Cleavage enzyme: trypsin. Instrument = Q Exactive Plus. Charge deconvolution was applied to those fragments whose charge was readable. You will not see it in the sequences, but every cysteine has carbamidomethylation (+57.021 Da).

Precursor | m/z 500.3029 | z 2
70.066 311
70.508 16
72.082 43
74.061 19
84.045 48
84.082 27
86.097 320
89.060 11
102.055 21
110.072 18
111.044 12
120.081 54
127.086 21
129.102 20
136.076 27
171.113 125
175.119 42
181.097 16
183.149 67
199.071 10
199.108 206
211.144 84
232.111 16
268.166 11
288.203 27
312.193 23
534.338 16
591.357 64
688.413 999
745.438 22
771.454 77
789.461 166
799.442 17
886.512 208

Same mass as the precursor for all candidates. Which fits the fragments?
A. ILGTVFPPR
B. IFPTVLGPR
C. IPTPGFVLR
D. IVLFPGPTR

IPTPGFVLR, labeled C. Matched b and y ions by option: 2 for A, 2 for B, 9 for C and 2 for D.

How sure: 99%
Peaks accounted for:
| m/z | ion |
|---|---|
| 175.119 | y1 |
| 288.203 | y2 |
| 534.338 | y4 |
| 591.357 | y5 |
| 688.413 | y6 |
| 789.461 | y7 |
| 886.512 | y8 |
| 211.144 | b2 |
| 312.193 | b3 |
| 771.454 | y7-H2O |
| 183.149 | a2 |
| 171.113 | PT-CO internal |
| 181.097 | PT-H2O internal |
| 199.108 | PT internal |
| 70.066 | imm P |
| 72.082 | imm V |
| 74.061 | imm T |
| 86.097 | imm L/I |
| 120.081 | imm F |